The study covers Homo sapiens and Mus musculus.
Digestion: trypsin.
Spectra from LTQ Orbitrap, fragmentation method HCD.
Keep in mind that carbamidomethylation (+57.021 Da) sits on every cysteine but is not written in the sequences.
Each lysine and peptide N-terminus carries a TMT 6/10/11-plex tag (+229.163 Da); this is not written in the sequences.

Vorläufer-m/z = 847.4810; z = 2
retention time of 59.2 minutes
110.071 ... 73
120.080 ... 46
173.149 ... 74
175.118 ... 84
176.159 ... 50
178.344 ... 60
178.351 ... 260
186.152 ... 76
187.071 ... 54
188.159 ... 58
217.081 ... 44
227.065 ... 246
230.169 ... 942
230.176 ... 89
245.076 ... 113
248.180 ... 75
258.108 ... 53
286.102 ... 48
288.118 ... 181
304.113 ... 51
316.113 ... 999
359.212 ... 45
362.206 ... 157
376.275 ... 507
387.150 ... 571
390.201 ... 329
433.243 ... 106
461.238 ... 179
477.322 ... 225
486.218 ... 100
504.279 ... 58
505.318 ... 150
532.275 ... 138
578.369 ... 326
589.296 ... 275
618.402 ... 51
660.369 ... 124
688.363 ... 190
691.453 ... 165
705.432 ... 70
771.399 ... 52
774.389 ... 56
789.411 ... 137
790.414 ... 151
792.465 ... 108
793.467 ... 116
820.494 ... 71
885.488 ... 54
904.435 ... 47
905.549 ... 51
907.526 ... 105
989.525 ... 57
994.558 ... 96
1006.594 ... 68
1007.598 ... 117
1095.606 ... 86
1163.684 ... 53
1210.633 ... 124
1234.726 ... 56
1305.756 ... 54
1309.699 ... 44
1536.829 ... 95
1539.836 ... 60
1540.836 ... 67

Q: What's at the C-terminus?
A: It is lysine (K).

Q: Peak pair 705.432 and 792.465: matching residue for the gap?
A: The spacing of 87.033 matches serine (S), whose residue mass is 87.032.

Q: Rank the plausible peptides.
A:
#1 CAAGVTISSIEK, probability 0.99

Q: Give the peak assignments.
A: y1 376.275; y2 505.318; y3 618.402; y4 705.432; y5 792.465; y6 905.549; y7 1006.594; b1 390.201; b2 461.238; b3 532.275; b4 589.296; b5 688.363; b6 789.411; b8 989.525; b6-H2O 771.399; a1 362.206; a2 433.243; a3 504.279; a5 660.369; whole tag 230.169

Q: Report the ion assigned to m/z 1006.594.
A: m/z 1006.594 is y7: the last 7 residues (TISSIEK), charge 1+.

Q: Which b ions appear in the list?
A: b1, b2, b3, b4, b5, b6 and b8.